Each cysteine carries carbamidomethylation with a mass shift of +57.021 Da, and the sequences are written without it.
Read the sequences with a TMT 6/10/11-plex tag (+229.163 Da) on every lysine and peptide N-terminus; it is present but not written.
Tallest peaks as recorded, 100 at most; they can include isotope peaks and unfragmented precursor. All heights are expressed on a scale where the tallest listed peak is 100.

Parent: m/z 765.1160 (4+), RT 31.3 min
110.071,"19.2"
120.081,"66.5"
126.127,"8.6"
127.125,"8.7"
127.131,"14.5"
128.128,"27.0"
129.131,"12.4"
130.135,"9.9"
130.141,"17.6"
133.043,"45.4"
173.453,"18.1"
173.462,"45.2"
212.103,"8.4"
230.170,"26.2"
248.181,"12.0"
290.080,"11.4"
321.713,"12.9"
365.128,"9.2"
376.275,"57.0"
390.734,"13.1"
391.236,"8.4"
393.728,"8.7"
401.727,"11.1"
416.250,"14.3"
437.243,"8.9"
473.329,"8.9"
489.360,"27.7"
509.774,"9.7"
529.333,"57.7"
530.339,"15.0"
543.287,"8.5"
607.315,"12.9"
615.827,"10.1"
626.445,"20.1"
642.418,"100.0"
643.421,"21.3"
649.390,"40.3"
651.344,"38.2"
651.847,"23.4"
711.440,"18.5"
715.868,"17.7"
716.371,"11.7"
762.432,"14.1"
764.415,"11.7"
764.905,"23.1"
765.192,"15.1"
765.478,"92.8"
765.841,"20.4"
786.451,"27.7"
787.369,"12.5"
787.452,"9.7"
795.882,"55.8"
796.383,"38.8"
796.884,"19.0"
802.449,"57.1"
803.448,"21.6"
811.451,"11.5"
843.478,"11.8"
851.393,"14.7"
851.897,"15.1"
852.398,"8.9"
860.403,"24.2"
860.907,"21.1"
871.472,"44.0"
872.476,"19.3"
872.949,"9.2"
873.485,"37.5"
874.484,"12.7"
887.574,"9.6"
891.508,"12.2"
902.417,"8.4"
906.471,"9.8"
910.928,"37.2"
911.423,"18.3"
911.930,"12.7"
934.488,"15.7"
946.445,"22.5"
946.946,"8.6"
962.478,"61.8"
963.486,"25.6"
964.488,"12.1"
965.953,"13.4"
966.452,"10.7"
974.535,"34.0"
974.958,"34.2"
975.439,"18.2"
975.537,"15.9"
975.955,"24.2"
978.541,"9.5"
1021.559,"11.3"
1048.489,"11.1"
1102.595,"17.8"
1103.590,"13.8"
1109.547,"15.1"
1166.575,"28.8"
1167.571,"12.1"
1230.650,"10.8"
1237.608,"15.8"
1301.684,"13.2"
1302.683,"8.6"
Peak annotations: immonium H 110.071, immonium F 120.081, reporter 126.127, reporter 127.125, reporter 127.131, reporter 128.128, reporter 129.131, reporter 130.135, reporter 130.141, immonium C(cam) 133.043, tag ion 230.170, int EC 290.080, int CFG 365.128, y1 376.275, y4++ 393.728, b1 416.250, y5++ 437.243, y2 489.360, b2 529.333, b2 isotope 530.339, y7-NH3++ 543.287, y8-NH3++ 607.315, y8++ 615.827, b3 642.418, b3 isotope 643.421, y3 649.390, y9++ 651.344, y9++ isotope 651.847, y10++ 715.868, y10++ isotope 716.371, y4 786.451, y11-NH3++ 787.369, y4 isotope 787.452, y11++ 795.882, y11++ isotope 796.383, y11++ 2nd isotope 796.884, b4 802.449, b4 isotope 803.448, y12-H2O++ 851.393, y12-H2O++ isotope 851.897, y12-H2O++ 2nd isotope 852.398, y12++ 860.403, y12++ isotope 860.907, y5 873.485, y5 isotope 874.484, y13++ 910.928, y13++ isotope 911.423, y13++ 2nd isotope 911.930, a5 934.488, y14++ 946.445, y14++ isotope 946.946, b5 962.478, b5 isotope 963.486, b5 2nd isotope 964.488, y15-H2O++ 965.953, y15-H2O++ isotope 966.452, y6 974.535, y15++ 974.958, y6 isotope 975.537, y16++ 1048.489, y7 1102.595, y7 isotope 1103.590, b6 1109.547, b7 1166.575, b7 isotope 1167.571, y8 1230.650, b8 1237.608, y9 1301.684, y9 isotope 1302.683
Peptide call: WLICCFGATECEAQQTSHCLK
How sure: 0.99
Elemental formula: C125[13C]8H207N33[15N]2O39S4 | Theoretical neutral mass: 3056.4382 Da | Source protein: Barrier-to-autointegration factor-like protein (BANF2, Q9H503) | Species: Homo sapiens | Neutral mass: 3056.435 Da | Order not shown by the fragments: none

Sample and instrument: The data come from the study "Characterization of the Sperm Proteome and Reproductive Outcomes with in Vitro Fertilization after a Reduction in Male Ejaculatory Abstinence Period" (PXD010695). The sample material stems from Homo sapiens. Sample details: material: sperm from semen; clinical group: normal. Cleaved with trypsin. Recorded with HCD fragmentation (instrument: Orbitrap Fusion).